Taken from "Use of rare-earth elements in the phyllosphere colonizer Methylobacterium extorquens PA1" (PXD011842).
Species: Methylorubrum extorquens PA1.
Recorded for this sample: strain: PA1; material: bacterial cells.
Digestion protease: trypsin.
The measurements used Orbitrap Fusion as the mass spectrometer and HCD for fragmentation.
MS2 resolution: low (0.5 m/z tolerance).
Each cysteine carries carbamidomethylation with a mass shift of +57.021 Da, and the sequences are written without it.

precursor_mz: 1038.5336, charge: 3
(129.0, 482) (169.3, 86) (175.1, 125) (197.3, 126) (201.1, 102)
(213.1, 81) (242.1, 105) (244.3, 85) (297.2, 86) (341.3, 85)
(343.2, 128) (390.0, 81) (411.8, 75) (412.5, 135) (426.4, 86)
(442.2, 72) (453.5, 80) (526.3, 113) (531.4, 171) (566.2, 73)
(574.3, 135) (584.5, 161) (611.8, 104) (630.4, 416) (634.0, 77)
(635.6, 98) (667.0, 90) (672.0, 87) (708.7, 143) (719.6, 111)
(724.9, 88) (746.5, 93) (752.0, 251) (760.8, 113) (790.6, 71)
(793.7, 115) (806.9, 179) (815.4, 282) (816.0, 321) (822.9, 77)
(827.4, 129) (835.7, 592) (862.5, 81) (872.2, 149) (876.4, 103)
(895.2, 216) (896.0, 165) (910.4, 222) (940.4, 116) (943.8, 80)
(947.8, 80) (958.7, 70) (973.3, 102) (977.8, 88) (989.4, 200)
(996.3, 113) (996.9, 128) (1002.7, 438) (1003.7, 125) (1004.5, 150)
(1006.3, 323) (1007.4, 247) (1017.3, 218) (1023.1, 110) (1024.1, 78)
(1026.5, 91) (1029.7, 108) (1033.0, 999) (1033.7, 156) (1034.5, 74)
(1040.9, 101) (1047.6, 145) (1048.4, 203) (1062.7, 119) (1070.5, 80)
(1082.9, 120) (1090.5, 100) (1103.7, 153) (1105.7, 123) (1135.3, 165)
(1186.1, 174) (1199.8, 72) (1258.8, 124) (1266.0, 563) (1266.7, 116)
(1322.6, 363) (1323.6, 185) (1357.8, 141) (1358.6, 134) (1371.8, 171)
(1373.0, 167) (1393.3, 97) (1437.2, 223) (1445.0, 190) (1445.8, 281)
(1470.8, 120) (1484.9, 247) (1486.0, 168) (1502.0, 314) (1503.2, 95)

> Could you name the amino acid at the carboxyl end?
Arginine, i.e. R.

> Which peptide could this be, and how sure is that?
KLSAALCTGCPVILKGPEDTPASCAELVR, very strong

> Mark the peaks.
1033.0 → prec-H2O+++
835.7 → b_16++
1266.0 → y_23++
1002.7 → y_9
1322.6 → y_24++
1006.3 → b_19++
1502.0 → y_14
1437.2 → y_27++
1445.0 → y_13
1371.8 → b_13
1135.3 → y_21++
584.5 → b_6
1103.7 → y_10
872.2 → y_16++
1357.8 → y_25++
1003.7 → y_9 13C
1258.8 → b_12
1062.7 → b_10
996.3 → y_28+++
1393.3 → y_26++
1503.2 → y_14 13C

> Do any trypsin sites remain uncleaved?
Missed sites: 2, after K1 and K15.

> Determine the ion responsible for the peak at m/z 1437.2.
You are looking at y_27++ at m/z 1437.2, which corresponds to the last 27 residues (SAALCTGCPVILKGPEDTPASCAELVR), charge 2+.